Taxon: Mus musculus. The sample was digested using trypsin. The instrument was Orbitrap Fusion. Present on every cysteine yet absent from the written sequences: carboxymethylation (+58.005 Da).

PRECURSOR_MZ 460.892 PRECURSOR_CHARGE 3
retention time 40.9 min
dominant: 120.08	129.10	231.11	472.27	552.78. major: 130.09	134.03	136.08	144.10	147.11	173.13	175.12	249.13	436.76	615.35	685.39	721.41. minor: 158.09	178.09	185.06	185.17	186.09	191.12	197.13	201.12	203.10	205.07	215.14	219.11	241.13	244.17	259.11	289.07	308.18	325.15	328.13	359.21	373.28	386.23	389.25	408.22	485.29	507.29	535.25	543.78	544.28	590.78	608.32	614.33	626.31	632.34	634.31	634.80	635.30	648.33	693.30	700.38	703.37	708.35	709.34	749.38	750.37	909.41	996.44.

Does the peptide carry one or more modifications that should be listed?
No, none.

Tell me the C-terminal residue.
The residue is arginine (R).

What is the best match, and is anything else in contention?
EFCATRPELTR, high

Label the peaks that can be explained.
552.78 [y9^2], 472.27 [y8^2], 120.08 [imm(F)], 436.76 [y7^2], 615.35 [y5], 175.12 [y1], 249.13 [a2], 386.23 [y6^2], 544.28 [y9-18^2 13C], 389.25 [y3], 543.78 [y9-18^2], 259.11 [b2-18], 215.14 [internal LT], 158.09 [y1-17], 197.13 [internal LT-18], 308.18 [y5^2], 626.31 [y10^2]

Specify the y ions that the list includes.
y1, y3, y5, y6, y7, y8, y9 and y10.

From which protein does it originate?
G protein-coupled receptor kinase 6 (Grk6, O70293), residues 69 to 79.

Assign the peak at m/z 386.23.
At m/z 386.23: y6^2, corresponding to the last 6 residues (RPELTR), charge 2+.